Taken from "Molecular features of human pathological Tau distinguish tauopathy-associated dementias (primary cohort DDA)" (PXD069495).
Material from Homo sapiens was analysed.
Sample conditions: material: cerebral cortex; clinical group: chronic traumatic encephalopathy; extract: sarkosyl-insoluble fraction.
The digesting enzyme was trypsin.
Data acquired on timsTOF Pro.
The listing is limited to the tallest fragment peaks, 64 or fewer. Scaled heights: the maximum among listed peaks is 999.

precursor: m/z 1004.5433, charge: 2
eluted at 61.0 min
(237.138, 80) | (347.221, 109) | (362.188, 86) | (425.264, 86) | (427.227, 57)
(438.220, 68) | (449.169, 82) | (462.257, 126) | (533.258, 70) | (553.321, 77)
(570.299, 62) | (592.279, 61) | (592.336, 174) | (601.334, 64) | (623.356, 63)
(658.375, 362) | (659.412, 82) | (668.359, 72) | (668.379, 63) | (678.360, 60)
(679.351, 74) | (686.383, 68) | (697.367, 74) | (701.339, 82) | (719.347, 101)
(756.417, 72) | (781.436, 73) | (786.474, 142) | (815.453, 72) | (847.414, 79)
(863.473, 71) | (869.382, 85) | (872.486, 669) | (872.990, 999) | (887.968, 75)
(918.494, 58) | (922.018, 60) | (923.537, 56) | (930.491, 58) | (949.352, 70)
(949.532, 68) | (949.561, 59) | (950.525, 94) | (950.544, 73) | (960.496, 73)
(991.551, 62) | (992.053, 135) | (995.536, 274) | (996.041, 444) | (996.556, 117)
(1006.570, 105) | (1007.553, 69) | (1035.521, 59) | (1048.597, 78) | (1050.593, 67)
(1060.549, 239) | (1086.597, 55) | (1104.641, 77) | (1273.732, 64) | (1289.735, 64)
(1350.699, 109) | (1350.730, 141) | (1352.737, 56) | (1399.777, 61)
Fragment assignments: 237.138: a2, 362.188: b3, 462.257: y4, 658.375: y6, 701.339: b8-H2O, 719.347: b8, 786.474: y7, 815.453: y16-NH3 2+, 847.414: b9, 863.473: y17-H2O 2+, 872.486: y17 2+, 872.990: y17 2+ 13C, 887.968: b17 2+, 922.018: y18 2+, 949.532: y8, 960.496: b10, 995.536: p-H2O 2+, 996.041: p-NH3 2+, 1048.597: y9, 1289.735: y11, 1350.730: b13
Call: (+27.99)-HVPGGGSVQIVYKPVDLSK, 85%; or other, 15%
Modifications: formylation on the N-terminus
Precursor mass error: -3.4 ppm
Explained intensity: 55%
Bonds covered: 11 of 18
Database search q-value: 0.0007
Stretches of unproven order: G4-V8, P14-V15, D16-L17, S18-K19